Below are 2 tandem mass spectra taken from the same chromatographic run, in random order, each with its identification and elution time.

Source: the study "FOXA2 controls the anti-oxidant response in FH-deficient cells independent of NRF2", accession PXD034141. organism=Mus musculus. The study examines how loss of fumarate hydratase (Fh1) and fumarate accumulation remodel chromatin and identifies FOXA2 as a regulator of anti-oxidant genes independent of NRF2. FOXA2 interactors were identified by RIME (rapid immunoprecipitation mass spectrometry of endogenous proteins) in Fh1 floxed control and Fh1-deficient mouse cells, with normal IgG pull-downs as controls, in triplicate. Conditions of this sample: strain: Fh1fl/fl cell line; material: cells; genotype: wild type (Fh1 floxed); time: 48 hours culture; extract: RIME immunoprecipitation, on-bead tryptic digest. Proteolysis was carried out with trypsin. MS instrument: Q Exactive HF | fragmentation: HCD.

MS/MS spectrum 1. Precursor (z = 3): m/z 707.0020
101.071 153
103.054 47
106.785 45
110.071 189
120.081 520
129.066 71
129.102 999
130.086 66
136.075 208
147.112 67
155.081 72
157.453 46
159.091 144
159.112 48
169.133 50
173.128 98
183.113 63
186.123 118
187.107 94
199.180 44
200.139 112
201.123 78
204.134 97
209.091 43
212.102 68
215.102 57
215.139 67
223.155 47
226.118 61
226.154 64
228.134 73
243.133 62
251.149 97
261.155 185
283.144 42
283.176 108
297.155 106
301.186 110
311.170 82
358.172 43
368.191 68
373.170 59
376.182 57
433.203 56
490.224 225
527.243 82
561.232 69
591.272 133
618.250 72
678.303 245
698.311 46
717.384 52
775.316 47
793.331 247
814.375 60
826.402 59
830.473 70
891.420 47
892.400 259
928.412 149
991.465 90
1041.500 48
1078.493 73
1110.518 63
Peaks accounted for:
y1 +K: 147.112
y2 +G: 204.134
y3 +G: 261.155
y4 +N[Deamidated]: 376.182
y5 +G: 433.203
y6 +G: 490.224
y7 +T: 591.272
y8 +S: 678.303
y9 +N[Deamidated]: 793.331
y10 +V: 892.400
y11 +V: 991.465
y12 +S: 1078.493
b2 +LS: 201.123
b4 +GD: 373.170
b6 +GM: 561.232
b7 +G: 618.250
b9 +PV: 814.375
b10 +N: 928.412
b11 +I: 1041.500
y1-18: 129.102
y1-17: 130.086
y2-18: 186.123
y2-17: 187.107
y4-18: 358.172
y9-18: 775.316
b2-18: 183.113
b12-18: 1110.518
a2: 173.128
int. PVN: 311.170
int. GPVN: 368.191
Call: LSGDGMGPVNISVVN[Deamidated]STGGN[Deamidated]GGK (99%)
Retention time: 58.3 min

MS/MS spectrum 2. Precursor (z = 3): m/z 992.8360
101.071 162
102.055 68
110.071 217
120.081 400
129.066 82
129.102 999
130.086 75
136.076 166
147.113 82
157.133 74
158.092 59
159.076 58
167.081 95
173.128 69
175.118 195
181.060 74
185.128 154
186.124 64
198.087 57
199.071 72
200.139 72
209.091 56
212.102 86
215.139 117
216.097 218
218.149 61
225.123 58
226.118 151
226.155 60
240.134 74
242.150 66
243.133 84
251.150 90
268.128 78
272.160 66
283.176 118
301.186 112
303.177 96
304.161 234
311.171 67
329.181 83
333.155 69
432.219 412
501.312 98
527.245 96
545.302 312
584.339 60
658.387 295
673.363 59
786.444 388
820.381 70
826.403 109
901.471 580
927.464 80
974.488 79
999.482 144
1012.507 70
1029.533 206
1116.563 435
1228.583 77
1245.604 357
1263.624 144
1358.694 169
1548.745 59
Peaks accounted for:
y1 +R: 175.118
y2 +E: 304.161
y3 +Q: 432.219
y4 +L: 545.302
y5 +L: 658.387
y6 +Q: 786.444
y7 +N[Deamidated]: 901.471
y8 +Q: 1029.533
y9 +S: 1116.563
y10 +E: 1245.604
y11 +L: 1358.694
b2 +LA: 185.128
b3 +S: 272.160
b8: 820.381
b19^2+: 974.488
y1-17: 158.092
y8-17: 1012.507
y10-17: 1228.583
b6-18: 527.245
a2: 157.133
int. AS: 159.076
int. SQ-18: 198.087
int. LE-28: 215.139
int. SQ: 216.097
int. LE-18: 225.123
int. KP: 226.155
int. QL: 242.150
int. LE: 243.133
int. LSQ-18: 311.171
int. LSQ: 329.181
int. GFQ: 333.155
immonium Q: 101.071
immonium E: 102.055
immonium F: 120.081
Call: LASSEGFQKPSASLSQLESQN[Deamidated]QLLQER (95%)
Retention time: 58.3 min